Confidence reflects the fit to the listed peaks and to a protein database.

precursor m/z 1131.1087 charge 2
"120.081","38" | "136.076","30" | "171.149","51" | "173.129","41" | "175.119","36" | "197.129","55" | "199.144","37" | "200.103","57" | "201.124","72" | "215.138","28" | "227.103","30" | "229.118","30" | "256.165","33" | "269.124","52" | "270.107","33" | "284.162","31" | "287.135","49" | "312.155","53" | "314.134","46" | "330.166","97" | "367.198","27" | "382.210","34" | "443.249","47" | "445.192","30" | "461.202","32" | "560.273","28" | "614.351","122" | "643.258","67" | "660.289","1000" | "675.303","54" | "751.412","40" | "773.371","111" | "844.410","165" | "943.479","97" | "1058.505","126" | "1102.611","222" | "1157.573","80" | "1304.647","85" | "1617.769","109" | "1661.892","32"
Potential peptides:
#1 AQSITVLEDVNNILHPAVAEK - 90%
Formula: C99H165N27O33 | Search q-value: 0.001 | From protein: Clustered mitochondria protein 1 (CLU1, Q03690) | Taxon: Saccharomyces cerevisiae | Termini: one end was not made by the enzyme
Assigned peaks: 614.351 [y6], 330.166 [y3-17], 200.103 [b2], 269.124 [b3-18], 287.135 [b3], 751.412 [y7], 382.210 [b4-18], 270.107 [b3-17], 1661.892 [y15]

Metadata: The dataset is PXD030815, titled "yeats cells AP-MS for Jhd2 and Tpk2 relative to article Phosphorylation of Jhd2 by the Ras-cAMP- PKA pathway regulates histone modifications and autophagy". The sample was obtained from Saccharomyces cerevisiae. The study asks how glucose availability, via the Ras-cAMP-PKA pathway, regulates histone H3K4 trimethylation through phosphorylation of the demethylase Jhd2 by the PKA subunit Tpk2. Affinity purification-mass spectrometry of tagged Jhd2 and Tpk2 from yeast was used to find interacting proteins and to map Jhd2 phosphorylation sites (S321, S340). Sample conditions: material: affinity-purified protein complexes from cell lysate; medium: YPD rich medium; time: grown to OD600 1.0; extract: anti-FLAG or IgG bead affinity purification, on-bead trypsin digest. The digestion used trypsin. Run on Q Exactive HF, fragmented with HCD.